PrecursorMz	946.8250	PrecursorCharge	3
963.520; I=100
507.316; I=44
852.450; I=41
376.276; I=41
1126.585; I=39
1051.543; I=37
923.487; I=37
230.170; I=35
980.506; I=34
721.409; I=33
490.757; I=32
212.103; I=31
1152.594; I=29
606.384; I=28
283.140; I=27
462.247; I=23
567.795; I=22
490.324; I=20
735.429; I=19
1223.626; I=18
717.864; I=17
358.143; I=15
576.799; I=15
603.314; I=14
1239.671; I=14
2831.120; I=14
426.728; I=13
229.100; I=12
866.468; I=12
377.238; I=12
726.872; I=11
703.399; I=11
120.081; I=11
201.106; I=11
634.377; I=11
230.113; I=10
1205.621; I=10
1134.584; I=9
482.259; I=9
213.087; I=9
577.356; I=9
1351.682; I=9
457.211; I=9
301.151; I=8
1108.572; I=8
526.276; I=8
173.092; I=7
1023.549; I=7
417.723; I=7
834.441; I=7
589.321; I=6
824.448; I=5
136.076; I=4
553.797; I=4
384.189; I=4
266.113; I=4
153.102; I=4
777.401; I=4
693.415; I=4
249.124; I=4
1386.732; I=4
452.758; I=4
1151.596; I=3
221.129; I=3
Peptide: (tmt)-FISGSMAGATAQTFIYPMEVMK(tmt) [near certain]
Modifications: a TMT 6/10/11-plex tag on the N-terminus and a TMT 6/10/11-plex tag on K22
Chemical formula: C123[13C]8H206N26[15N]2O35S3
Precursor error: -1.4 ppm
Matched intensity: 79%
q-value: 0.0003
Organism: Homo sapiens
Stretches of unproven order: none
Assignments:
963.520; I=100 "y6"
507.316; I=44 "y2"
852.450; I=41 "b6"
376.276; I=41 "y1"
1126.585; I=39 "y7"
1051.543; I=37 "b9"
923.487; I=37 "b7"
230.170; I=35 "tag ion"
980.506; I=34 "b8"
721.409; I=33 "b5"
490.757; I=32 "?"
212.103; I=31 "int. QT-H2O"
1152.594; I=29 "b10"
606.384; I=28 "y3"
283.140; I=27 "int. TAQ-H2O"
462.247; I=23 "?"
567.795; I=22 "?"
490.324; I=20 "b2"
735.429; I=19 "y4"
1223.626; I=18 "b11"
717.864; I=17 "?"
358.143; I=15 "int. PME"
576.799; I=15 "?"
603.314; I=14 "?"
1239.671; I=14 "y8"
2831.120; I=14 "?"
426.728; I=13 "?"
229.100; I=12 "int. PM"
866.468; I=12 "y5"
377.238; I=12 "b1"
726.872; I=11 "?"
703.399; I=11 "b5-H2O"
120.081; I=11 "imm(F)"
201.106; I=11 "int. PM-CO"
634.377; I=11 "b4"
230.113; I=10 "int. QT"
1205.621; I=10 "b11-H2O"
1134.584; I=9 "b10-H2O"
482.259; I=9 "y6(2+)"
213.087; I=9 "?"
577.356; I=9 "b3"
1351.682; I=9 "b12"
457.211; I=9 "int. PMEV"
301.151; I=8 "int. TAQ"
1108.572; I=8 "y7-H2O"
526.276; I=8 "?"
173.092; I=7 "int. AT"
1023.549; I=7 "a9"
417.723; I=7 "?"
834.441; I=7 "b6-H2O"
589.321; I=6 "?"
824.448; I=5 "a6"
136.076; I=4 "imm(Y)"
553.797; I=4 "?"
384.189; I=4 "?"
266.113; I=4 "?"
153.102; I=4 "?"
777.401; I=4 "?"
693.415; I=4 "a5"
249.124; I=4 "int. TF"
1386.732; I=4 "y9"
452.758; I=4 "?"
1151.596; I=3 "?"
221.129; I=3 "int. TF-CO"

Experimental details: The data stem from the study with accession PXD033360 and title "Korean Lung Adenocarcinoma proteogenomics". The material is from Homo sapiens. The digestion used trypsin. Instrument: Q Exactive, HCD.